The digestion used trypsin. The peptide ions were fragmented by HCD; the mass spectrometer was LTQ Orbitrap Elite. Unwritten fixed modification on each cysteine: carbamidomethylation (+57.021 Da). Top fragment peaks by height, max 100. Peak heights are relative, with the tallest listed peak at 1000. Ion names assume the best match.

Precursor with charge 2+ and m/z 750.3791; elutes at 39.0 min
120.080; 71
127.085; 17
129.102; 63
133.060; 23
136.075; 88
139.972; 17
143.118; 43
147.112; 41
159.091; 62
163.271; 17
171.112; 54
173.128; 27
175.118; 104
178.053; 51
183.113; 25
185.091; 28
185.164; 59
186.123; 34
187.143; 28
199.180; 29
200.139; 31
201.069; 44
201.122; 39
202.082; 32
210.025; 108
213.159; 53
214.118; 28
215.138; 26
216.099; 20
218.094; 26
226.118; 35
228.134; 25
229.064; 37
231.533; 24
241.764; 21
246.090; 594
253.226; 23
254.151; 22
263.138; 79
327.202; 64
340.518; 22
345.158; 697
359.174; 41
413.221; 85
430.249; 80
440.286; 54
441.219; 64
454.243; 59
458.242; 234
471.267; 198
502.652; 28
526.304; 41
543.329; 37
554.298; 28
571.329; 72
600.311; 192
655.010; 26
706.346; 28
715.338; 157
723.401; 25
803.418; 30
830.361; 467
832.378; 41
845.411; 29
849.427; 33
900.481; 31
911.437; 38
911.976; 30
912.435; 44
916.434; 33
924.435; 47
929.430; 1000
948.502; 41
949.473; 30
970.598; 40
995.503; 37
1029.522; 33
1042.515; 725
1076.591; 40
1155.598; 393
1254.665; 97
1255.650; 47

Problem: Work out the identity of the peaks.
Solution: 175.118 y1 +R, 471.267 y4 +PQA, 600.311 y5 +E, 715.338 y6 +D, 830.361 y7 +D, 929.430 y8 +V, 1042.515 y9 +I, 1155.598 y10 +L, 1254.665 y11 +V, 246.090 b2 +MN, 345.158 b3 +V, 458.242 b4 +L, 571.329 b5 +I, 454.243 y4-17, 229.064 b2-17, 441.219 b4-17, 554.298 b5-17, 218.094 a2, 430.249 a4, 543.329 a5, 185.164 int. VL-28, 186.123 int. NV-28, 213.159 int. VL, 214.118 int. NV, 226.118 int. PQ, 327.202 int. NVL, 440.286 int. NVLI

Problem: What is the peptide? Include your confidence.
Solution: MNVLIVDDEPQAR
Match confidence: 99%

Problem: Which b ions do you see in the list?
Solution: b2, b3, b4 and b5.